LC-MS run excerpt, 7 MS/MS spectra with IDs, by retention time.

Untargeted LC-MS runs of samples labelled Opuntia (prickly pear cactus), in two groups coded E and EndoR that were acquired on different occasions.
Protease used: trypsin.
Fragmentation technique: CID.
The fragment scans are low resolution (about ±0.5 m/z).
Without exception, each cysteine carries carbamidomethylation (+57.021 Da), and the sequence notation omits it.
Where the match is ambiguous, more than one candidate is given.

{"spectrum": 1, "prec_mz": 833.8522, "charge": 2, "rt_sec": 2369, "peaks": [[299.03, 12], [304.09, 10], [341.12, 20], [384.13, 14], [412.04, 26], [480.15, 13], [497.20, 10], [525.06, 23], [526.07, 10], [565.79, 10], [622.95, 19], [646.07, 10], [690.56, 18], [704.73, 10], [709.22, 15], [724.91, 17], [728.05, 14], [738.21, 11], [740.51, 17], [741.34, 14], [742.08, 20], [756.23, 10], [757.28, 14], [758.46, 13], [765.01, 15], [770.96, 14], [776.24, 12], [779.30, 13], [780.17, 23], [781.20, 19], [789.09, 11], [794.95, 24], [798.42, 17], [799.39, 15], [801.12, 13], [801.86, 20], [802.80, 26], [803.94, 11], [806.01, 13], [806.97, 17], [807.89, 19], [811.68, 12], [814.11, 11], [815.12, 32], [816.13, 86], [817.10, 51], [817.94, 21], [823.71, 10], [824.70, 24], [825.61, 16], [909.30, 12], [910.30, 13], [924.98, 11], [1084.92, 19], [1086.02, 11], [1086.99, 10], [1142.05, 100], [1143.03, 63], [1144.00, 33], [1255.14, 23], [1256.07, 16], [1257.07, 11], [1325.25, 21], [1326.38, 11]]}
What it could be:
  LANLLGCCCEGDER (confidence 0.99)
Peaks accounted for: b3 = 299.03 | b4 = 412.04 | b5 = 525.06 | b5 M+1 = 526.07 | b7 = 742.08 | y6 = 765.01 | prec-H2O++ = 824.70 | y7 = 924.98 | y9 = 1142.05 | y9 M+1 = 1143.03 | y10 = 1255.14 | y10 M+1 = 1256.07

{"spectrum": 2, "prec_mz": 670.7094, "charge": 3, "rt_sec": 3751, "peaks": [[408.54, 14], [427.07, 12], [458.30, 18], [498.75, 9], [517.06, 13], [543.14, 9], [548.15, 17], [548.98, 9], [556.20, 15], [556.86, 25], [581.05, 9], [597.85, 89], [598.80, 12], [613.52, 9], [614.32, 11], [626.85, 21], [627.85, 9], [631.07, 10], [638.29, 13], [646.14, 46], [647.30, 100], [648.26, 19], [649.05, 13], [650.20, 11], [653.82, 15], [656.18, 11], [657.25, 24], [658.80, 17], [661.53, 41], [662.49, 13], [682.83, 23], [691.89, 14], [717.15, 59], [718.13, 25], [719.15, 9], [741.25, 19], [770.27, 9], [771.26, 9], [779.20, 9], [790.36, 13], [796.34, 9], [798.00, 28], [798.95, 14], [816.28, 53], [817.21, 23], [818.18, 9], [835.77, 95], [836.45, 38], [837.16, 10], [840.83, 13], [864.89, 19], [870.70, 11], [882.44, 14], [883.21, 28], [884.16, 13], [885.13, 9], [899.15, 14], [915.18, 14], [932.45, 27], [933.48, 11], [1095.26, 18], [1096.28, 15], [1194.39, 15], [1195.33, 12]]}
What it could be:
  ITVITQGADPVVVAEDGVVK (confidence 0.99)
Peaks accounted for: b4 = 427.07 | y9++ = 458.30 | b10++ or y10-H2O++ = 498.75 | y5 = 517.06 | b11++ = 548.15 | y11++ = 556.20 | b12++ = 597.85 | b6-H2O or b13-H2O++ = 638.29 | y6 = 646.14 | b13++ = 647.30 | b6 = 656.18 | b14++ = 682.83 | y7 = 717.15 | y7 M+1 = 718.13 | y8 = 816.28 | y8 M+1 = 817.21 | y9 = 915.18 | b19++ = 932.45 | b12 = 1194.39 | b12 M+1 = 1195.33

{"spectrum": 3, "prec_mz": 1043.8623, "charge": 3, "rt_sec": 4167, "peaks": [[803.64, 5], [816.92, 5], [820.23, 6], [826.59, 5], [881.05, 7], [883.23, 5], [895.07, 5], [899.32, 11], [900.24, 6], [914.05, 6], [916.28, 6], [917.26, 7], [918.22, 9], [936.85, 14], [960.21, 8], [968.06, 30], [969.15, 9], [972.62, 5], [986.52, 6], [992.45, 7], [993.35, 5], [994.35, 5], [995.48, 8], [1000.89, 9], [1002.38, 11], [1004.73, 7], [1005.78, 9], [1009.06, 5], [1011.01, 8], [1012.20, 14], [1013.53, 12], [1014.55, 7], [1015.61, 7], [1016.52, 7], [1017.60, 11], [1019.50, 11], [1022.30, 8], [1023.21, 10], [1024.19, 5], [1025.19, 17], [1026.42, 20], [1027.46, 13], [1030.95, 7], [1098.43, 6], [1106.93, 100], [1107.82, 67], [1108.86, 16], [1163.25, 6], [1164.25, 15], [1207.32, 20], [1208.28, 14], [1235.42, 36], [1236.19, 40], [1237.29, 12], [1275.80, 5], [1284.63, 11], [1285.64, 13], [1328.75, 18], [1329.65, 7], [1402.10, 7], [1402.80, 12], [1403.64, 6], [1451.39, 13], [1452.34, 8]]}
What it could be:
  IGGVFSVGSIPDQPTGAPIHLATSVM[Oxidation]GADYR (confidence 0.90)
Peaks accounted for: y18++ = 936.85 | b21-H2O++ = 1013.53 | y9 = 1015.61 | y21++ = 1106.93 | y23++ = 1207.32 | y24++ = 1235.42 | y26++ = 1328.75

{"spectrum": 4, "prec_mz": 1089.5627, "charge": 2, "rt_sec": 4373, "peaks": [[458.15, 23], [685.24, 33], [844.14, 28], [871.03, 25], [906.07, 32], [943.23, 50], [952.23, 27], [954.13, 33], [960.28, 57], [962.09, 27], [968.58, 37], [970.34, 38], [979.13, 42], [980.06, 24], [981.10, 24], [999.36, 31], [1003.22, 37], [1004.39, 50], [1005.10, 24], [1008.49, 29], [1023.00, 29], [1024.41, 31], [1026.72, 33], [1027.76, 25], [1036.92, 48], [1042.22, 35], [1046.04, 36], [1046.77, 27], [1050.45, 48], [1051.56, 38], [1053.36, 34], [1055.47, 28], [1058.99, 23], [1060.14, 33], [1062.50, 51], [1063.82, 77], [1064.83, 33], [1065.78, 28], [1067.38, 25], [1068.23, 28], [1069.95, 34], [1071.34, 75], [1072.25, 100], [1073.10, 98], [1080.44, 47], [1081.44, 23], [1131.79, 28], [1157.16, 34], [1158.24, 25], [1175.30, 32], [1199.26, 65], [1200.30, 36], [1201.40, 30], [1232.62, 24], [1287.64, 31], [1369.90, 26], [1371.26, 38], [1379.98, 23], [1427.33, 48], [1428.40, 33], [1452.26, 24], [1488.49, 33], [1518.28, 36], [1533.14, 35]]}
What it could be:
  IQFNTFGGNPVCSAGGLAVLR (confidence 0.90)
Peaks accounted for: y4 = 458.15 | y7 = 685.24 | b9-NH3 = 962.09 | b9 = 979.13 | b9 M+1 = 980.06 | y10 = 1003.22 | prec-H2O++ = 1080.44 | b11 = 1175.30 | y12 = 1199.26 | y12 M+1 = 1200.30 | y15 = 1427.33 | y15 M+1 = 1428.40

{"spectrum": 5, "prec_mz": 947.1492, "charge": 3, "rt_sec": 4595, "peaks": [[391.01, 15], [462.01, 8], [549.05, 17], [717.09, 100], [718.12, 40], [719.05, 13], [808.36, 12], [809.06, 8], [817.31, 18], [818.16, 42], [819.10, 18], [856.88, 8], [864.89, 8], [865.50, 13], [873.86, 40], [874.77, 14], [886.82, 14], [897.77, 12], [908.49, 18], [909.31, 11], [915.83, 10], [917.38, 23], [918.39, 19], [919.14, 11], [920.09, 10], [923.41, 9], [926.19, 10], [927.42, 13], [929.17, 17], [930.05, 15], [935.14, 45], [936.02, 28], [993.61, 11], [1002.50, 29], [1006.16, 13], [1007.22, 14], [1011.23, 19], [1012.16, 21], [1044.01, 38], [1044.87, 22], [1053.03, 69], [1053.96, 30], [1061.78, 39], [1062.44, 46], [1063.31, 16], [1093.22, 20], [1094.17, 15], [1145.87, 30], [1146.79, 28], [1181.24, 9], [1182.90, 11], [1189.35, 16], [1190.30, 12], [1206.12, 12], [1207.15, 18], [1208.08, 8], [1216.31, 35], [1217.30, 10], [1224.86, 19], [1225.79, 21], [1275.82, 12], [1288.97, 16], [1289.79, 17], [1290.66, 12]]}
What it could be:
  IDHLQSQINELQTLLSSTTPASAKDE (confidence 0.90)
Peaks accounted for: y3 = 391.01 | y4 = 462.01 | y5 = 549.05 | y7 = 717.09 | y7 M+1 = 718.12 | b14-H2O++ = 808.36 | b14++ = 817.31 | y8 = 818.16 | y8 M+1 = 819.10 | b15++ = 873.86 | b16++ or b8-H2O = 917.38 | b8 = 935.14 | b8 M+1 = 936.02 | b18-H2O++ = 1002.50 | y10 = 1006.16 | b18++ = 1011.23 | b19-H2O++ = 1053.03 | b19++ = 1062.44 | y11 = 1093.22 | y11 M+1 = 1094.17 | b21++ = 1145.87 | y22++ or b22-NH3++ = 1181.24 | b22++ or y12-NH3 = 1189.35 | b23++ = 1224.86 | b24++ = 1288.97

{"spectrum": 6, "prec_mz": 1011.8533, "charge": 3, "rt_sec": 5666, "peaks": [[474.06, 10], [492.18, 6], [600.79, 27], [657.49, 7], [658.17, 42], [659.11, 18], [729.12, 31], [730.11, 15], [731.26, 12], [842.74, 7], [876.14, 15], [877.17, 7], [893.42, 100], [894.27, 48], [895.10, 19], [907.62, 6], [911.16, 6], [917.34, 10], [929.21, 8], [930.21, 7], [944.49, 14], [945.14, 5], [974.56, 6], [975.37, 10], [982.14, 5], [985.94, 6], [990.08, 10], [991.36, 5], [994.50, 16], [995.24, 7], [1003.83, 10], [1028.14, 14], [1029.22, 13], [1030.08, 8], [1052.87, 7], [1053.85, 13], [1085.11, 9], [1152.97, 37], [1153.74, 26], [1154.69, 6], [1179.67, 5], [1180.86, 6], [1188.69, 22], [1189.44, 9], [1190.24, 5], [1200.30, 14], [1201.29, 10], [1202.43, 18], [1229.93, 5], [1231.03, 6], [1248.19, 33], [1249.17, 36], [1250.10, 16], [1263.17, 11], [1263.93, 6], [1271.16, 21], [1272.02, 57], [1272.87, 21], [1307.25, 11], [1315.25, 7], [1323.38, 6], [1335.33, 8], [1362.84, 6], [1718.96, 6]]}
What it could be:
  QYSLPPNEVGYPGGIFNPLNFAPTLEAK (confidence 0.90)
Peaks accounted for: b4-H2O = 474.06 | b4 = 492.18 | y11++ = 600.79 | y12++ = 657.49 | y6 = 658.17 | y6 M+1 = 659.11 | y7 = 729.12 | y8 = 876.14 | y8 M+1 = 877.17 | y17++ = 893.42 | b8-H2O = 911.16 | b17++ = 917.34 | b8 = 929.21 | y18++ = 975.37 | y9 = 990.08 | y19-H2O++ = 994.50 | y19++ = 1003.83 | b9 = 1028.14 | y20++ = 1052.87 | b10 = 1085.11 | b21++ = 1152.97 | b22++ = 1188.69 | y11 = 1200.30 | y11 M+1 = 1201.29 | b11 = 1248.19 | y24++ = 1272.02

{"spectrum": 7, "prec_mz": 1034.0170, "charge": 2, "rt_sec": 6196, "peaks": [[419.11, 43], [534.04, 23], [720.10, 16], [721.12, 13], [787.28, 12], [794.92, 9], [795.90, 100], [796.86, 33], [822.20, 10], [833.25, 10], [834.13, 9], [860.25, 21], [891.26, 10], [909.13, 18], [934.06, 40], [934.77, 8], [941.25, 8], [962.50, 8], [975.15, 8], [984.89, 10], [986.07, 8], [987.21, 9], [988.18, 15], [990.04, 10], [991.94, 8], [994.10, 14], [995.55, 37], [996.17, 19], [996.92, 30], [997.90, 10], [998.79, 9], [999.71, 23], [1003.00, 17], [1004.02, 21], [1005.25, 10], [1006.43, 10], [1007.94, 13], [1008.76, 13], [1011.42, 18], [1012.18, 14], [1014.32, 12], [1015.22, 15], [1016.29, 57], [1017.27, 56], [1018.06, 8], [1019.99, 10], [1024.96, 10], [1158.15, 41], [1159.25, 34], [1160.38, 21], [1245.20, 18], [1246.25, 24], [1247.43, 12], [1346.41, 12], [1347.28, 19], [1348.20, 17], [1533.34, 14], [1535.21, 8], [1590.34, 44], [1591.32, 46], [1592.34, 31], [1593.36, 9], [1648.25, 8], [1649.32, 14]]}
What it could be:
  SIFEPFTSPLDLWDPFR (confidence 0.99)
Peaks accounted for: y3 = 419.11 | y4 = 534.04 | y5 = 720.10 | y13++ = 795.90 | b7 = 822.20 | y6 = 833.25 | y14++ = 860.25 | b8 = 909.13 | y15++ = 934.06 | b9-H2O = 988.18 | prec-H2O++ = 1024.96 | y9 = 1158.15 | y9 M+1 = 1159.25 | y10 = 1245.20 | y11 = 1346.41 | b12 = 1347.28 | b12 M+1 = 1348.20 | b13 = 1533.34 | y13 = 1590.34 | y13 M+1 = 1591.32